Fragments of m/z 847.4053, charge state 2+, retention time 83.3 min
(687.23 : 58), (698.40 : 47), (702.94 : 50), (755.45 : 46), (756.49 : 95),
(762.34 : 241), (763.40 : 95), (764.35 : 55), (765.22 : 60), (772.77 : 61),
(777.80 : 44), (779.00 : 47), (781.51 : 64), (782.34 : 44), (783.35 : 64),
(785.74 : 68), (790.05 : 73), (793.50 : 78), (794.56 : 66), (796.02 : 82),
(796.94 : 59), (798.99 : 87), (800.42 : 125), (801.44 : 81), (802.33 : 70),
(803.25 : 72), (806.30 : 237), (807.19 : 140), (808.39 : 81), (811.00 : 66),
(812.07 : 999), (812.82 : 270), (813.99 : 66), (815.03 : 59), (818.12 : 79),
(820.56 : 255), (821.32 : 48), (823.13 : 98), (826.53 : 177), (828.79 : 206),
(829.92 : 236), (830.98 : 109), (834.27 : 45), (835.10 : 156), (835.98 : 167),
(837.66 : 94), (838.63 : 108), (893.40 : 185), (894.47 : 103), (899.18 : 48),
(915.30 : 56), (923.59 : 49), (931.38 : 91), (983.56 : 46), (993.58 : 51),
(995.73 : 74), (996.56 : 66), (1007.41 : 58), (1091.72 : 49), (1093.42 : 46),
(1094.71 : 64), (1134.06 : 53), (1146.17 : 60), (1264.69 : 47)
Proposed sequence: HM[+15.9949]EGAGVNTYMLINK
Match confidence: tentative
Other candidates: IDEIESLMPIMDMR via the M+1 peak (doubtful)
Neutral mass: 1692.796 Da
Marked peaks under the best match:
(687.23 : 58) [none], (698.40 : 47) [b7], (702.94 : 50) [none], (755.45 : 46) [none], (756.49 : 95) [none],
(762.34 : 241) [none], (763.40 : 95) [none], (764.35 : 55) [none], (765.22 : 60) [none], (772.77 : 61) [none],
(777.80 : 44) [none], (779.00 : 47) [none], (781.51 : 64) [y6], (782.34 : 44) [none], (783.35 : 64) [none],
(785.74 : 68) [none], (790.05 : 73) [none], (793.50 : 78) [none], (794.56 : 66) [none], (796.02 : 82) [none],
(796.94 : 59) [none], (798.99 : 87) [none], (800.42 : 125) [none], (801.44 : 81) [none], (802.33 : 70) [none],
(803.25 : 72) [none], (806.30 : 237) [none], (807.19 : 140) [none], (808.39 : 81) [none], (811.00 : 66) [none],
(812.07 : 999) [b8], (812.82 : 270) [none], (813.99 : 66) [none], (815.03 : 59) [none], (818.12 : 79) [none],
(820.56 : 255) [none], (821.32 : 48) [none], (823.13 : 98) [none], (826.53 : 177) [none], (828.79 : 206) [none],
(829.92 : 236) [none], (830.98 : 109) [none], (834.27 : 45) [none], (835.10 : 156) [none], (835.98 : 167) [none],
(837.66 : 94) [none], (838.63 : 108) [p-18^2], (893.40 : 185) [none], (894.47 : 103) [none], (899.18 : 48) [none],
(915.30 : 56) [none], (923.59 : 49) [none], (931.38 : 91) [none], (983.56 : 46) [none], (993.58 : 51) [none],
(995.73 : 74) [none], (996.56 : 66) [none], (1007.41 : 58) [none], (1091.72 : 49) [none], (1093.42 : 46) [none],
(1094.71 : 64) [none], (1134.06 : 53) [none], (1146.17 : 60) [none], (1264.69 : 47) [none]

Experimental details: Peptides were generated by digestion with trypsin. The peptide ions were fragmented by CID. MS2 resolution: low (0.5 m/z tolerance).